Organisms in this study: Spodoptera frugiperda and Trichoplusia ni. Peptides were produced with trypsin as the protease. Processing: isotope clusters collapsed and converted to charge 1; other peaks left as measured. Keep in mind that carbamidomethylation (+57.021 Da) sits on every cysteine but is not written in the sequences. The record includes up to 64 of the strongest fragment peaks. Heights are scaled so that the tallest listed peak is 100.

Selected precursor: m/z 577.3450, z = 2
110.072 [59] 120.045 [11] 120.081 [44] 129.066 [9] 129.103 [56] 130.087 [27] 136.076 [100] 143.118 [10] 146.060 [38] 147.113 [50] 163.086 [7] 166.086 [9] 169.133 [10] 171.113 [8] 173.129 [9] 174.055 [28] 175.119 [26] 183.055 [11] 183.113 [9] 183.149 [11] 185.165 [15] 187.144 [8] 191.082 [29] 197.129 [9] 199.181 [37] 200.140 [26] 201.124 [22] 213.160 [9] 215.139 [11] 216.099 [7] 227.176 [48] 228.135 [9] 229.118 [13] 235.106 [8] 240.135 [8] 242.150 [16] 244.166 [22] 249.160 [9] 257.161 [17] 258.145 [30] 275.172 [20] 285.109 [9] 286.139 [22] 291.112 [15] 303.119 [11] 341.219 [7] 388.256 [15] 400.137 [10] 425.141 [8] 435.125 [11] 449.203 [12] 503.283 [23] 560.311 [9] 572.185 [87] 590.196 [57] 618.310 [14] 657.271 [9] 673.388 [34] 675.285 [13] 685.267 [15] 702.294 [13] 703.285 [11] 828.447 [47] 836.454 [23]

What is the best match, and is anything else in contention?
ILVPIDDIQK (99%)

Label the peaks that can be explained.
129.103 y1-H2O; 147.113 y1; 227.176 b2; 828.447 y7; 199.181 a2; 258.145 y2-NH3; 130.087 y1-NH3; 503.283 y4; 275.172 y2; 257.161 y2-H2O; 388.256 y3; 618.310 y5

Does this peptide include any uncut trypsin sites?
There are none.